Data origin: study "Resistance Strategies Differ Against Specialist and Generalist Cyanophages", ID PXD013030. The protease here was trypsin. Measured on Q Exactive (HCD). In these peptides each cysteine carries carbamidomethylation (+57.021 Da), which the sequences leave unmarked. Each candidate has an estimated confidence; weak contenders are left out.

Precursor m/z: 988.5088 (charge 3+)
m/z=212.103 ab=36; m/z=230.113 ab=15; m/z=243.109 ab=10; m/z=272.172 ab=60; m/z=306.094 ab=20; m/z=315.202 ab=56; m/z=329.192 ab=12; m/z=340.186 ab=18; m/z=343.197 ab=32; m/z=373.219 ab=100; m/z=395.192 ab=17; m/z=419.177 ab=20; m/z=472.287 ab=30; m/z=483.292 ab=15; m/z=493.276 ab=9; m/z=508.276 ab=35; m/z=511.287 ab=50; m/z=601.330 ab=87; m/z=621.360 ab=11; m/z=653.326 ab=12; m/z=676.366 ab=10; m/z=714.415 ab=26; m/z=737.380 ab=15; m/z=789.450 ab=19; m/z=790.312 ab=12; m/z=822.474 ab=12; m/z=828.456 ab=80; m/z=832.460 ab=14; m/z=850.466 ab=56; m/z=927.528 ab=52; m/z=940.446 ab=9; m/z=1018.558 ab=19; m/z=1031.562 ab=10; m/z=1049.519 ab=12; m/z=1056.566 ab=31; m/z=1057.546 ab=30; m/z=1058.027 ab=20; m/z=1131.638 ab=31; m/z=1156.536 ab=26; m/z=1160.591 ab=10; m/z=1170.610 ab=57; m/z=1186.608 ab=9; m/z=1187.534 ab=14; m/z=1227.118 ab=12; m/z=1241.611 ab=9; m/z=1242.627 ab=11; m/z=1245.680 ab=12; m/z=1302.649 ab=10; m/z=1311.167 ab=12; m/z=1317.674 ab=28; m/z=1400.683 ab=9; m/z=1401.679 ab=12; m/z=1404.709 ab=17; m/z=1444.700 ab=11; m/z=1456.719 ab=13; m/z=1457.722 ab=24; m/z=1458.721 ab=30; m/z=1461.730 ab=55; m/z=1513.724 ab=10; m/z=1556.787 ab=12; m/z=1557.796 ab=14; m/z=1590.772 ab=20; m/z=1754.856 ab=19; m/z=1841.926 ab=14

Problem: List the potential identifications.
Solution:
#1 ATGLPAPELPAINQEGSFNEVNIEVTPR [0.99]

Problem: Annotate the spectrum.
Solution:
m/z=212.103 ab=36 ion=b3-H2O; m/z=230.113 ab=15 ion=b3; m/z=243.109 ab=10 ion=internal NQ; m/z=272.172 ab=60 ion=y2; m/z=306.094 ab=20 ion=unassigned; m/z=315.202 ab=56 ion=a4; m/z=329.192 ab=12 ion=unassigned; m/z=340.186 ab=18 ion=internal PEL; m/z=343.197 ab=32 ion=b4; m/z=373.219 ab=100 ion=y3; m/z=395.192 ab=17 ion=internal PAPE; m/z=419.177 ab=20 ion=unassigned; m/z=472.287 ab=30 ion=y4; m/z=483.292 ab=15 ion=a6; m/z=493.276 ab=9 ion=b6-H2O; m/z=508.276 ab=35 ion=internal PAPEL; m/z=511.287 ab=50 ion=b6; m/z=601.330 ab=87 ion=y5; m/z=621.360 ab=11 ion=internal PELPAI; m/z=653.326 ab=12 ion=internal PAINQE; m/z=676.366 ab=10 ion=unassigned; m/z=714.415 ab=26 ion=y6; m/z=737.380 ab=15 ion=b8; m/z=789.450 ab=19 ion=unassigned; m/z=790.312 ab=12 ion=unassigned; m/z=822.474 ab=12 ion=a9; m/z=828.456 ab=80 ion=y7; m/z=832.460 ab=14 ion=b9-H2O; m/z=850.466 ab=56 ion=b9; m/z=927.528 ab=52 ion=y8; m/z=940.446 ab=9 ion=unassigned; m/z=1018.558 ab=19 ion=b11; m/z=1031.562 ab=10 ion=unassigned; m/z=1049.519 ab=12 ion=unassigned; m/z=1056.566 ab=31 ion=y9; m/z=1057.546 ab=30 ion=unassigned; m/z=1058.027 ab=20 ion=unassigned; m/z=1131.638 ab=31 ion=b12; m/z=1156.536 ab=26 ion=unassigned; m/z=1160.591 ab=10 ion=unassigned; m/z=1170.610 ab=57 ion=y10; m/z=1186.608 ab=9 ion=unassigned; m/z=1187.534 ab=14 ion=unassigned; m/z=1227.118 ab=12 ion=y22 2+; m/z=1241.611 ab=9 ion=unassigned; m/z=1242.627 ab=11 ion=unassigned; m/z=1245.680 ab=12 ion=b13; m/z=1302.649 ab=10 ion=y24-NH3 2+; m/z=1311.167 ab=12 ion=y24 2+; m/z=1317.674 ab=28 ion=y11; m/z=1400.683 ab=9 ion=unassigned; m/z=1401.679 ab=12 ion=unassigned; m/z=1404.709 ab=17 ion=y12; m/z=1444.700 ab=11 ion=y13-NH3; m/z=1456.719 ab=13 ion=unassigned; m/z=1457.722 ab=24 ion=unassigned; m/z=1458.721 ab=30 ion=unassigned; m/z=1461.730 ab=55 ion=y13; m/z=1513.724 ab=10 ion=unassigned; m/z=1556.787 ab=12 ion=unassigned; m/z=1557.796 ab=14 ion=unassigned; m/z=1590.772 ab=20 ion=y14; m/z=1754.856 ab=19 ion=unassigned; m/z=1841.926 ab=14 ion=unassigned

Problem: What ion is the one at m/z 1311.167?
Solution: m/z: 1311.167 | Ion: y24 2+ | Description: the last 24 residues (PAPELPAINQEGSFNEVNIEVTPR), charge 2+

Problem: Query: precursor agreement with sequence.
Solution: A theoretical m/z of 988.5085 puts the error at +0.3 ppm.

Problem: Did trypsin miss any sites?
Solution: Zero missed sites.

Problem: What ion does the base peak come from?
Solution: At m/z 373.219: y3, corresponding to the last 3 residues (TPR), charge 1+.